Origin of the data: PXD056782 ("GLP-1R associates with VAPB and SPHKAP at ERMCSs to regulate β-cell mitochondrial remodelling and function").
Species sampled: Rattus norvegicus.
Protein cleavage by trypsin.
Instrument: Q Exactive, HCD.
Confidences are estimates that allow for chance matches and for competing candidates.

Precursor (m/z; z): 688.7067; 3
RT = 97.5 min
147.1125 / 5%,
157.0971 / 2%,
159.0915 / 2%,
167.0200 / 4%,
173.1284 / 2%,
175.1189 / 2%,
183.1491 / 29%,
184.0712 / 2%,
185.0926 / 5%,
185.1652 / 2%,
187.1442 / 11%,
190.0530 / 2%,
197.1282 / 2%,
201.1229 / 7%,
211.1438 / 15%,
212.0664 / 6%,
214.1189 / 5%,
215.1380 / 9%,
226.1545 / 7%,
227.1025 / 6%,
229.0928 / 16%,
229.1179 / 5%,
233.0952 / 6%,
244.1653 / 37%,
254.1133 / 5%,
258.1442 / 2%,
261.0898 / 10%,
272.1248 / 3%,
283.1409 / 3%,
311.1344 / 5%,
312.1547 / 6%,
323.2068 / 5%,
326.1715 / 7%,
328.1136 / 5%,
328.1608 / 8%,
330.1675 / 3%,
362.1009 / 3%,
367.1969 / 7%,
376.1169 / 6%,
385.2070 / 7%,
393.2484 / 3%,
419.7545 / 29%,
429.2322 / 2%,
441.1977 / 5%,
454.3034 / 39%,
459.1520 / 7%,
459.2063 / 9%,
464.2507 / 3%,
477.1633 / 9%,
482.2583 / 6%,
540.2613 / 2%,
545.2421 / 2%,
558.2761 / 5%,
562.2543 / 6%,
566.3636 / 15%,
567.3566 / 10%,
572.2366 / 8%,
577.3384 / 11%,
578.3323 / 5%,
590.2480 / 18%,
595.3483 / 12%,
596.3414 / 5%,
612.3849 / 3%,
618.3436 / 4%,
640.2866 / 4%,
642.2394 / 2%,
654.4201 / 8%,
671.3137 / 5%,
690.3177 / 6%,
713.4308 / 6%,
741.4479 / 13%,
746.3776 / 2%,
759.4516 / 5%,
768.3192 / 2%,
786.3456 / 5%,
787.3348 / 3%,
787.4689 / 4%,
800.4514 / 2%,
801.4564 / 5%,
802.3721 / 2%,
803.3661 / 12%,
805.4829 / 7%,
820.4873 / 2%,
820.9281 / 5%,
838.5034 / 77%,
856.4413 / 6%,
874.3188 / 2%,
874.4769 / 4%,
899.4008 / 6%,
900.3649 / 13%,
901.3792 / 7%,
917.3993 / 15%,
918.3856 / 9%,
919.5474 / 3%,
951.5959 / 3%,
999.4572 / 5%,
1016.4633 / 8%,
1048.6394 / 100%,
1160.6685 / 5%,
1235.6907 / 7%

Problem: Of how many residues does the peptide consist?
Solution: Its length is 19 residues.

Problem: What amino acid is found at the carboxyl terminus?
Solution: It is lysine (K).

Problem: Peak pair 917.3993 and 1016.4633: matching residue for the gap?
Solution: Observed 99.0640, residue mass 99.0684, matched to valine (V).

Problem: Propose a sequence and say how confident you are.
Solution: MEDTLVNNVPLPSSLPLPK
Reliability: 99%

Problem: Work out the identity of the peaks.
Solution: y1+ +K 147.1125, y2+ +P 244.1653, y4+ +PL 454.3034, y6+ +SL 654.4201, y7+ +S 741.4479, y8+ +P 838.5034, y8++ 419.7545, y9+ +L 951.5959, y10+ +P 1048.6394, b2+ +ME 261.0898, b3+ +D 376.1169, b4+ +T 477.1633, b5+ +L 590.2480, b7+ +VN 803.3661, b8+ +N 917.3993, b9+ +V 1016.4633, y2-H2O+ 226.1545, y8-H2O+ 820.4873, b4-H2O+ 459.1520, b5-H2O+ 572.2366, b6-H2O+ 671.3137, b8-H2O+ 899.4008, b8-NH3+ 900.3649, a2+ 233.0952, a5+ 562.2543, PS-CO internal 157.0971, SL-CO internal 173.1284, PL-CO internal 183.1491, PS internal 185.0926, TL-CO internal 187.1442, VP internal 197.1282, SL internal 201.1229, PL internal 211.1438, VN internal 214.1189, TL internal 215.1380, NN internal 229.0928, PSS-H2O internal 254.1133, PSS internal 272.1248, DTL-H2O internal 312.1547, VNN internal 328.1608, DTL internal 330.1675, LPSS internal 385.2070, DTLV internal 429.2322, EDTL internal 459.2063, PLPSS internal 482.2583, PLPSSL internal 595.3483

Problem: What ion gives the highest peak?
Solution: The ion y10+ accounts for m/z 1048.6394: the last 10 residues (PLPSSLPLPK), charge 1+.

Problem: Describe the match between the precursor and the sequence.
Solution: Calculated m/z 688.7064 implies an error of +0.5 ppm.

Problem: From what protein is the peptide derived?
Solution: Proline-rich coiled-coil 2C (Prrc2c, A0ABK0LXS5), residues 2172 to 2190.